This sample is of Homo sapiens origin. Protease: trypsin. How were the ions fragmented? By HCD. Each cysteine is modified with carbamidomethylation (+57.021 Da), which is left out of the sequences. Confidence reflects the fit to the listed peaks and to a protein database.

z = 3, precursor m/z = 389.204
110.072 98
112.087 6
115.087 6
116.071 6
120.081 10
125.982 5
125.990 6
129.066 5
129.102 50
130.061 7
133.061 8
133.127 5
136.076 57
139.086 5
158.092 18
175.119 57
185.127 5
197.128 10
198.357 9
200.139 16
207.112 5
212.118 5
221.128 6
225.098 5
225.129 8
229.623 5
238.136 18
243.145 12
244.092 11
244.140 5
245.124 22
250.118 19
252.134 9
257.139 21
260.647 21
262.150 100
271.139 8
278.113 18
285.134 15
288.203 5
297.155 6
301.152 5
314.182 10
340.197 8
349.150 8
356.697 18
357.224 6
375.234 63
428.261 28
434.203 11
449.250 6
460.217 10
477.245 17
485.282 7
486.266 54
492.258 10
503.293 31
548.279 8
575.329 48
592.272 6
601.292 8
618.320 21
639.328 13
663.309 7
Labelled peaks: y1 = 175.119; y2 = 262.150; y3 = 375.234; y4 = 503.293; y5 = 618.320; b2 = 200.139; b3 = 314.182; b4 = 477.245; b5 = 548.279; b6 = 663.309; y1-NH3 = 158.092; y2-H2O = 244.140; y2-NH3 = 245.124; y3-H2O = 357.224; y4-H2O = 485.282; y4-NH3 = 486.266; y4-H2O²⁺ = 243.145; y5-NH3 = 601.292; y5-NH3²⁺ = 301.152; b3-NH3 = 297.155; b4-NH3 = 460.217; a4 = 449.250; internal-DQ = 244.092; internal-NY-CO = 250.118; internal-NY = 278.113; internal-NYA = 349.150; immonium R-NH3 = 112.087; immonium Y = 136.076
Shortlist:
* AKNYADQISR (0.99)
Formula: C49H80N16O17; Theoretical neutral mass: 1164.5887 Da; Observed mass: 1164.590 Da; Residues whose order the peaks leave open: A1-K2